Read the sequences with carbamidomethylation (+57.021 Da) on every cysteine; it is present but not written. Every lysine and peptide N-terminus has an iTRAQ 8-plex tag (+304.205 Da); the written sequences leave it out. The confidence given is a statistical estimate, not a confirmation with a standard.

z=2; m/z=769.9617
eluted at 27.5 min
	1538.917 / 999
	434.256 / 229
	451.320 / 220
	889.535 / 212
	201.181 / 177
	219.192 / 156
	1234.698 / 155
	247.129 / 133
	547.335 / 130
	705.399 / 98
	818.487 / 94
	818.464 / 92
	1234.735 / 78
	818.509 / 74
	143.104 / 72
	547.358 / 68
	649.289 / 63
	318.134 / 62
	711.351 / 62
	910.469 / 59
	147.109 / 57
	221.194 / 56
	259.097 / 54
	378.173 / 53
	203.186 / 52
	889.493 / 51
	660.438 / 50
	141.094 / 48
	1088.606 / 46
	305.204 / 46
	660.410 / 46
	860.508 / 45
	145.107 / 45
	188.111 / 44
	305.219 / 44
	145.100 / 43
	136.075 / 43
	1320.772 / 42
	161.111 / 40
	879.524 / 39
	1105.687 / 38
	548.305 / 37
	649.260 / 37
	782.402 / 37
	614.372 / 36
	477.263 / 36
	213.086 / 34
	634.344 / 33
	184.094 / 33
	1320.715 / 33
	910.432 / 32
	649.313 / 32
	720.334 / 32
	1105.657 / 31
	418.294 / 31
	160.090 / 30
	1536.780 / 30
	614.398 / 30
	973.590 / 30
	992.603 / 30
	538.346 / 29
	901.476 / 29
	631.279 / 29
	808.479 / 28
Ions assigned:
y1 +K: 451.320
y4 +ELD: 808.479
y5 +A: 879.524
y6 +L: 992.603
y7 +L: 1105.687
b1 +E: 434.256
b2 +L: 547.335
b3 +L: 660.438
b5 +AE: 860.508
b6 +L: 973.590
b7 +D: 1088.606
Interpretation: ELLAELDK
Assignment confidence: near certain
PTMs: only the fixed ones
Chemical formula: C55[13C]14H119N15[15N]2O21
Precursor error: -5.7 ppm
Explained intensity: 18%
Species: Arachis hypogaea
Neutral mass: 1537.909 Da

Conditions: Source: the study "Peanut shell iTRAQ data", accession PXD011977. Species of origin: Arachis hypogaea. Sample details: run type: fraction series; material: shell; extract: high-pH reversed-phase peptide fraction; itraq channels: mixed treatment conditions. Proteolysis: trypsin. What were the spectra measured on? TripleTOF 5600.